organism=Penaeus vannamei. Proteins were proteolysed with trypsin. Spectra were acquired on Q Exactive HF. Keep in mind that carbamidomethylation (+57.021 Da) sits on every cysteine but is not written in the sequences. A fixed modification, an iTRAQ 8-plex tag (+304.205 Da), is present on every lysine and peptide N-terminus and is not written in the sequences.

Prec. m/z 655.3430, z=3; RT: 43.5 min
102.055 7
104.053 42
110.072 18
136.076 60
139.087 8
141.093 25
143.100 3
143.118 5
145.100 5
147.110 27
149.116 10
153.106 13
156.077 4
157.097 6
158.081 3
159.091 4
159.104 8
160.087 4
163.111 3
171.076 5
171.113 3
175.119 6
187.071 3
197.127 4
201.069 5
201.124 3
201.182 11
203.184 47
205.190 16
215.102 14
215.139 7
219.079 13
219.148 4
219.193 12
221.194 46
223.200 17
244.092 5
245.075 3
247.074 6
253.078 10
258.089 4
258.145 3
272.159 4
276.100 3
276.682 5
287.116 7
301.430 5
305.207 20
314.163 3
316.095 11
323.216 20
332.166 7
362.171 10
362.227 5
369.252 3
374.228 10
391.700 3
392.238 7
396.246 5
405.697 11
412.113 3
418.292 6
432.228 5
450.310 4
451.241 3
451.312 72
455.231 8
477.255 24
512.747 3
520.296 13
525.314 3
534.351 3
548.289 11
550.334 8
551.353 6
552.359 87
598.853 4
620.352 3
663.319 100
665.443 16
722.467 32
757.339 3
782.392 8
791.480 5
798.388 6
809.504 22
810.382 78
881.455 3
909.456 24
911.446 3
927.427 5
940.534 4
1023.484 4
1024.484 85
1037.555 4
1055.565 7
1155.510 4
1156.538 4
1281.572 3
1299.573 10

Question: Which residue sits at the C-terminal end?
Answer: It is lysine (K).

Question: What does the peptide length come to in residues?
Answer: Residues: 13.

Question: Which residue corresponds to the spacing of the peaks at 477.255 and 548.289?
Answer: Observed difference: 71.034. Matching residue: alanine (A). Residue mass: 71.037.

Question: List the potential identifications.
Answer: GDADFVDMSGLTK (99%)

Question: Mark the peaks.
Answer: 104.053 [imm. M]; 143.118 [int. GL-CO]; 171.113 [int. GL]; 187.071 [int. DA]; 197.127 [int. LT-H2O]; 201.069 [int. MS-H2O]; 215.102 [int. VD]; 215.139 [int. LT]; 219.079 [int. MS]; 247.074 [int. DM]; 258.089 [int. MSG-H2O]; 258.145 [int. SGL]; 272.159 [int. GLT]; 276.100 [int. MSG]; 276.682 [y2(2+)]; 305.207 [tag ion]; 362.227 [b1]; 396.246 [y5-H2O(2+)]; 451.312 [y1]; 477.255 [b2]; 520.296 [a3]; 534.351 [y2-H2O]; 548.289 [b3]; 552.359 [y2]; 663.319 [b4]; 665.443 [y3]; 722.467 [y4]; 782.392 [a5]; 791.480 [y5-H2O]; 809.504 [y5]; 810.382 [b5]; 881.455 [a6]; 909.456 [b6]; 940.534 [y6]; 1024.484 [b7]; 1037.555 [y7-H2O]; 1055.565 [y7]; 1155.510 [b8]; 1281.572 [b10-H2O]; 1299.573 [b10]

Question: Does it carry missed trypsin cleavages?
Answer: None.